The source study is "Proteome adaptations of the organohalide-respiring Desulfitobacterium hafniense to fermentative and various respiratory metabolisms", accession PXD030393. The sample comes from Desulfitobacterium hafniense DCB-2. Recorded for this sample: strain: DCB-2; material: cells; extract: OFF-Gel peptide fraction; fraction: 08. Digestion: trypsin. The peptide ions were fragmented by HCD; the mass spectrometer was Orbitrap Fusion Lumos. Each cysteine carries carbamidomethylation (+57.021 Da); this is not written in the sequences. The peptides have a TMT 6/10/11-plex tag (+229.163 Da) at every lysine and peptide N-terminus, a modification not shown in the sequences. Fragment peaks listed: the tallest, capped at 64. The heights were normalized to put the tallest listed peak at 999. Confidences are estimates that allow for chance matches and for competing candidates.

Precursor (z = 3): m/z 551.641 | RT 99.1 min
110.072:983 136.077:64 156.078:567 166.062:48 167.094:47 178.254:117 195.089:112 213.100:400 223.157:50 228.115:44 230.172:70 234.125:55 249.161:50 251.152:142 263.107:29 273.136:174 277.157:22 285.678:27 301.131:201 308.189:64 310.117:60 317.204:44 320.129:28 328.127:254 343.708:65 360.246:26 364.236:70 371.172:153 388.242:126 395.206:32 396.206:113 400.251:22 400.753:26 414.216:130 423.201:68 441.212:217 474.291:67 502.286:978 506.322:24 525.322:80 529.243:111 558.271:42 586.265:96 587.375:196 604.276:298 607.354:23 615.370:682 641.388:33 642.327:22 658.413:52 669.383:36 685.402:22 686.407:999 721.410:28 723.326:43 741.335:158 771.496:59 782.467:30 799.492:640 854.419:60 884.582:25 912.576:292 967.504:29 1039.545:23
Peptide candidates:
1. SANIALLHYLDGH	99%
Monoisotopic mass: 1651.8885 Da
Intensity explained: 91%
Bond coverage: 12 of 12
Source protein: Large ribosomal subunit protein uL2 (rplB, B8G1W9)
Taxon: Desulfitobacterium hafniense
Measured neutral mass: 1651.901 Da
Cleavage: one end was not made by the enzyme
Order not shown by the fragments: none
Annotation: b5 (686.407), imm. H (110.072), b3 (502.286), b4 (615.370), b6 (799.492), y1 (156.078), y2 (213.100), y5 (604.276), b7 (912.576), y3 (328.127), y4 (441.212), int. HY (301.131), a4 (587.375), int. HY-CO (273.136), y6 (741.335), y6++ (371.172), int. LH (251.152), int. LHY (414.216), b2 (388.242), y2-H2O (195.089), int. HYLD (529.243), y5-H2O (586.265), b8++ (525.322), int. LLH (364.236), whole tag (230.172), y4-H2O (423.201), a3 (474.291), imm. Y (136.077), y3-H2O (310.117), y7 (854.419), a6 (771.496), a5 (658.413), int. YL-CO (249.161), int. LH-CO (223.157), b1 (317.204), y6-H2O (723.326), b5-NH3 (669.383), b6-NH3 (782.467), y8 (967.504), a2 (360.246), a7 (884.582), int. YL (277.157)